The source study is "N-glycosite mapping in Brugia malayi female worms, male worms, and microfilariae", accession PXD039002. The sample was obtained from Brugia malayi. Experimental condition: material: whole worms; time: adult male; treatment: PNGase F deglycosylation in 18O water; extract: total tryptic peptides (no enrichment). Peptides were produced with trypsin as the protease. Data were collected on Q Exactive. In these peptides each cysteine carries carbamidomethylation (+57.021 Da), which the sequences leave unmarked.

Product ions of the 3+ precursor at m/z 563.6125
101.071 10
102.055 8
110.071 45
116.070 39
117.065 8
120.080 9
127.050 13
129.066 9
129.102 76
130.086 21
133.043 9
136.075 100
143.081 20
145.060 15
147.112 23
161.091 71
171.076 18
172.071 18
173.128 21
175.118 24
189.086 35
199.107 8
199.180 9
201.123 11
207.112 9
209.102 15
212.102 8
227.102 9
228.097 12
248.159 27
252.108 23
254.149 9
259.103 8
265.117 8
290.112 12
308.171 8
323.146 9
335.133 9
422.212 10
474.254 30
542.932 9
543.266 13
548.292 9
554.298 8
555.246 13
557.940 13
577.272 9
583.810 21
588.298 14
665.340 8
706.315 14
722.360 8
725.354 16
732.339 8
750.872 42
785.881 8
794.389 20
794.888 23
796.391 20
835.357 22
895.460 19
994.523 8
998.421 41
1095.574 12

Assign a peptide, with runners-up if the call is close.
  TSGNYATVVAHNPETK (confidence 99%)

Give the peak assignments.
- y1, 147.11
- y2, 248.16
- y4, 474.25
- y5, 588.30
- y6, 725.35
- y7, 796.39
- y8, 895.46
- y9, 994.52
- y10, 1095.57
- y10++, 548.29
- y11++, 583.81
- y12++, 665.34
- y13++, 722.36
- y14++, 750.87
- y15++, 794.39
- b2, 189.09
- y1-H2O, 129.10
- y1-NH3, 130.09
- y2-NH3++, 116.07
- y15-NH3++, 785.88
- b2-H2O, 171.08
- b3-H2O, 228.10
- a2, 161.09
- precursor-NH3+++, 557.94
- int. SG-CO, 117.07
- int. SG-H2O, 127.05
- int. SG, 145.06
- int. GN, 172.07
- int. TV-CO, 173.13
- int. PE-CO, 199.11
- int. TV, 201.12
- int. AH, 209.10
- int. NP, 212.10
- int. PE, 227.10
- int. HN, 252.11
- int. SGN, 259.10
- int. VAH, 308.17
- int. AHN, 323.15
- int. GNY, 335.13
- int. VAHN, 422.21
- imm(E), 102.06
- imm(H), 110.07
- imm(Y), 136.08
- y15++ iso1, 794.89
Apparently also in the isolation window: KYEECIER [z=2] - y1 175.12, y4 577.27, y5 706.32, y6 835.36, y7 998.42